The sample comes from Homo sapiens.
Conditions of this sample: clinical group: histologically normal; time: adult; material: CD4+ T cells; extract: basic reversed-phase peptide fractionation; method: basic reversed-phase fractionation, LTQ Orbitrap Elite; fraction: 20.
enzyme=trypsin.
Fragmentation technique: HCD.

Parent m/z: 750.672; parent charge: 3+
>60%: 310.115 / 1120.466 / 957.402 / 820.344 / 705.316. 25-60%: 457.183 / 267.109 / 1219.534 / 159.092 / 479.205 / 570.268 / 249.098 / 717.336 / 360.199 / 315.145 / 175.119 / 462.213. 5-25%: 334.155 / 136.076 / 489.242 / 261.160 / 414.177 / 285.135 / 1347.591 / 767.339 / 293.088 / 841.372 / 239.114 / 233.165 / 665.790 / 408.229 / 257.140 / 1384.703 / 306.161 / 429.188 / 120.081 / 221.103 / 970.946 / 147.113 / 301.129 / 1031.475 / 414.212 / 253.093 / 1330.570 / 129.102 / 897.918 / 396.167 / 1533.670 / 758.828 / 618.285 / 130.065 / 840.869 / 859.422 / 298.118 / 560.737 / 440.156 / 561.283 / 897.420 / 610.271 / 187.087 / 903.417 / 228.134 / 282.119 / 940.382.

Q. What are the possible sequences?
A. [+43.0058]-EHFIFWQVYHDSEEGQR, probability 0.99

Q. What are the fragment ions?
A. y1 at 175.12, y3 at 360.20, y4 at 489.24, y5 at 618.29, y6 at 705.32, y7 at 820.34, y8 at 957.40, y8++ at 479.21, y9 at 1120.47, y9++ at 560.74, y10 at 1219.53, y10++ at 610.27, y11 at 1347.59, y12 at 1533.67, y12++ at 767.34, y13++ at 840.87, y14++ at 897.42, y15++ at 970.95, b2 at 310.12, b3 at 457.18, b4 at 570.27, b5 at 717.34, b6 at 903.42, b7 at 1031.48, y5-NH3++ at 301.13, y8-NH3 at 940.38, y11-NH3 at 1330.57, y11-NH3++ at 665.79, y12-NH3++ at 758.83, a2 at 282.12, a3 at 429.19, internal QV at 228.13, internal FI-CO at 233.17, internal HD at 253.09, internal HF-CO at 257.14, internal FI at 261.16, internal HF at 285.14, internal FW-CO at 306.16, internal WQ at 315.15, internal FW at 334.16, internal FIF at 408.23, internal WQV at 414.21, internal FWQ at 462.21, internal FWQV at 561.28, imm(F) at 120.08, imm(Y) at 136.08, imm(W) at 159.09, y13++ M+1 at 841.37, y14++ M+1 at 897.92

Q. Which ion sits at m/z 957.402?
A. mz=957.402; ion=y8; description=the last 8 residues (HDSEEGQR), charge 1+

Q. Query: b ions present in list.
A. b2, b3, b4, b5, b6 and b7.

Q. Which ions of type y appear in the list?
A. y1, y3, y4, y5, y6, y7, y8, y9, y10, y11, y12, y13, y14 and y15.